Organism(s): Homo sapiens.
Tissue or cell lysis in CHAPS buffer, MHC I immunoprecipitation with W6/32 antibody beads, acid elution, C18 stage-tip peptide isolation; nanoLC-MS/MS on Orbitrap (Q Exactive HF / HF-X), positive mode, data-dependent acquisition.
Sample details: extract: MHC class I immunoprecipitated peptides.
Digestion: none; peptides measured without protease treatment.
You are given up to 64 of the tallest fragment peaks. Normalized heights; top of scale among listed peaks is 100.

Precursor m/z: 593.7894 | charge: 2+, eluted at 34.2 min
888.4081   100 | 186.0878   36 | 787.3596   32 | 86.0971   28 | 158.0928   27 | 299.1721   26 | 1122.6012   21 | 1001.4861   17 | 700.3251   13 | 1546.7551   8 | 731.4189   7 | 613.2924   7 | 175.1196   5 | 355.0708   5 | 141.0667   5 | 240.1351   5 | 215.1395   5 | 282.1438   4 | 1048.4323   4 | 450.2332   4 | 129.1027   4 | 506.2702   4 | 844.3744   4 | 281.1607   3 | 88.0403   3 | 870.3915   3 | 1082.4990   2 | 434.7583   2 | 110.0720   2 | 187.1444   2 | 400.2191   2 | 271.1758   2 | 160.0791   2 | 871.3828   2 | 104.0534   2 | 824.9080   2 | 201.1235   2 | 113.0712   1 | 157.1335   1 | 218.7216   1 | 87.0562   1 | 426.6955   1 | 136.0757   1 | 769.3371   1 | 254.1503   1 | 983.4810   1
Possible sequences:
- NAITSSYSSTR (confidence 99%)
PTMs: none | Formula: C48H79N15O20 | Share of listed intensity explained: 78% | Order not shown by the fragments: N1-A2, S8-T10
Marked peaks:
888.4081   100 y8 | 186.0878   36 b2 | 787.3596   32 y7 | 86.0971   28 immonium L/I | 158.0928   27 a2 | 299.1721   26 b3 | 1122.6012   21 unassigned | 1001.4861   17 y9 | 700.3251   13 y6 | 1546.7551   8 unassigned | 731.4189   7 unassigned | 613.2924   7 y5 | 175.1196   5 y1 | 355.0708   5 unassigned | 141.0667   5 unassigned | 240.1351   5 unassigned | 215.1395   5 IT internal | 282.1438   4 b3-NH3 | 1048.4323   4 unassigned | 450.2332   4 y4 | 129.1027   4 unassigned | 506.2702   4 unassigned | 844.3744   4 unassigned | 281.1607   3 b3-H2O | 88.0403   3 unassigned | 870.3915   3 y8-H2O | 1082.4990   2 unassigned | 434.7583   2 unassigned | 110.0720   2 unassigned | 187.1444   2 IT-CO internal | 400.2191   2 b4 | 271.1758   2 a3 | 160.0791   2 unassigned | 871.3828   2 y8-NH3 | 104.0534   2 unassigned | 824.9080   2 unassigned | 201.1235   2 unassigned | 113.0712   1 unassigned | 157.1335   1 unassigned | 218.7216   1 unassigned | 87.0562   1 a1 | 426.6955   1 unassigned | 136.0757   1 immonium Y | 769.3371   1 unassigned | 254.1503   1 unassigned | 983.4810   1 y9-H2O